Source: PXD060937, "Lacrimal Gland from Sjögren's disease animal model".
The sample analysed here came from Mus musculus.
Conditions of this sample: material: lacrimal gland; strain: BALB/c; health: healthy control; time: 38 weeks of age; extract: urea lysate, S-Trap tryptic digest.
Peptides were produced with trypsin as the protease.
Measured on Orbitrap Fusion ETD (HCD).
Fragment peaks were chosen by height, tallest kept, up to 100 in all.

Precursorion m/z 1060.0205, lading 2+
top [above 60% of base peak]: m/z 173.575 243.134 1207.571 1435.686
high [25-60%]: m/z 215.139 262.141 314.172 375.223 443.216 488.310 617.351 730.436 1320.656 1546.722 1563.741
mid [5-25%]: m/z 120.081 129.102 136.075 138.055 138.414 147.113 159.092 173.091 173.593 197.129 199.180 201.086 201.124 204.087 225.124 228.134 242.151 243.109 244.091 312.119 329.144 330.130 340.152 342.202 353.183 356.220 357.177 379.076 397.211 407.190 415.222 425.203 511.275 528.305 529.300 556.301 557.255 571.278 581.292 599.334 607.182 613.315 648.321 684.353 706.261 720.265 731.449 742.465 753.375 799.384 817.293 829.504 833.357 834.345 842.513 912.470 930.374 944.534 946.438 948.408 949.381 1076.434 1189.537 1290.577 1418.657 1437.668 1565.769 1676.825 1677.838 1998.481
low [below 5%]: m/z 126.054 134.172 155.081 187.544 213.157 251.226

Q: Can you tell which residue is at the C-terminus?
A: Lysine [K].

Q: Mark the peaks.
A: 147.11 = y1; 262.14 = y2; 375.22 = y3; 488.31 = y4; 617.35 = y5; 730.44 = y6; 829.50 = y7; 944.53 = y8; 1207.57 = y10; 1320.66 = y11; 1435.69 = y12; 1563.74 = y13; 1676.83 = y14; 243.13 = b2; 314.17 = b3; 443.22 = b4; 556.30 = b5; 684.35 = b6; 799.38 = b7; 912.47 = b8; 129.10 = y1-H2O; 1418.66 = y12-NH3; 1546.72 = y13-NH3; 225.12 = b2-H2O; 425.20 = b4-H2O; 215.14 = a2; 415.22 = a4; 528.31 = a5; 173.09 = internal EA-CO; 201.09 = internal EA; 242.15 = internal LQ; 244.09 = internal QD; 312.12 = internal EAE-H2O; 329.14 = internal NDV; 330.13 = internal EAE; 342.20 = internal VLE; 356.22 = internal LEL; 357.18 = internal LQD; 379.08 = internal C(+45.99)ND; 1677.84 = y14 isotope

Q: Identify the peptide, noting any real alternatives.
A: IEAELQDIC(+45.99)NDVLELLDK
Confidence: 0.99
Alternatives: none found

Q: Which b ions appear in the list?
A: b2, b3, b4, b5, b6, b7 and b8.

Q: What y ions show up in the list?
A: y1, y2, y3, y4, y5, y6, y7, y8, y10, y11, y12, y13 and y14.

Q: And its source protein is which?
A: 14-3-3 protein beta/alpha (Ywhab, Q9CQV8), residues 88 to 105.